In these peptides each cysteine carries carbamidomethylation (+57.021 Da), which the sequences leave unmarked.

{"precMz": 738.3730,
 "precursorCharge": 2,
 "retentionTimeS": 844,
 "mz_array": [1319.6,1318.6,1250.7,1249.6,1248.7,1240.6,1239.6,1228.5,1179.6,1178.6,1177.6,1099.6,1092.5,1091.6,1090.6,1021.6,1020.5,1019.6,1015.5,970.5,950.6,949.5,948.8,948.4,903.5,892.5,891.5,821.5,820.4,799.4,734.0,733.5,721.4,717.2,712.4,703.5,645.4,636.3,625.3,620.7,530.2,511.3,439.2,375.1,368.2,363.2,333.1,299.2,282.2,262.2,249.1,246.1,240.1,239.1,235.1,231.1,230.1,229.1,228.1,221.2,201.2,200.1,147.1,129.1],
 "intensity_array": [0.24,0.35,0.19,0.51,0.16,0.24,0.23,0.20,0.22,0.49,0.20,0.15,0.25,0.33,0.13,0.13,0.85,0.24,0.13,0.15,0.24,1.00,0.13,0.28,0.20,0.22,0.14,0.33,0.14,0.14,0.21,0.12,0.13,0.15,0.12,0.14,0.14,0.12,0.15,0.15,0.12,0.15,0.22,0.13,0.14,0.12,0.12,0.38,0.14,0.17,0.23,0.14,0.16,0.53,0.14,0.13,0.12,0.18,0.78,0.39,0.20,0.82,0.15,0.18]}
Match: NLASAAGASTEQIDK (0.99)
Chemical formula: C60H102N18O25
Mass error: +3.5 ppm
Matched intensity: 30%
Bonds covered: 11 of 14
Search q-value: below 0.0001
Organism: Nitrosopumilus maritimus
Precursor neutral mass: 1474.731 Da
Order not fixed by the main ion series: N1-L2, T10-Q12
Assigned peaks:
y_1-H2O: 129.1
y_1: 147.1
a_2: 200.1
b_2: 228.1
y_2: 262.2
b_3-NH3: 282.2
b_3: 299.2
b_4-H2O: 368.2
y_3: 375.1
b_5-H2O: 439.2
b_6-NH3: 511.3
y_6: 733.5
y_7: 820.4
y_8: 891.5
y_9: 948.4
y_10: 1019.6
y_11: 1090.6
y_12: 1177.6
y_13: 1248.7

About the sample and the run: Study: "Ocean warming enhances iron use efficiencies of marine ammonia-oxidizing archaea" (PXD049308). Derived from Nitrosopumilus maritimus SCM1. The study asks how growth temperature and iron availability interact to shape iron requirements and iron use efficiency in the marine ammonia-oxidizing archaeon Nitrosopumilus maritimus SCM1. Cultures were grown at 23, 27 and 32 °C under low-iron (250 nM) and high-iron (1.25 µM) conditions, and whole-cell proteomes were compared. The sample: strain: SCM1; material: whole cells; medium: trace metal clean medium with 1 mM ammonia. For digestion, trypsin was used. MS instrument: Orbitrap Fusion. Fragment m/z values are accurate only to about 0.5.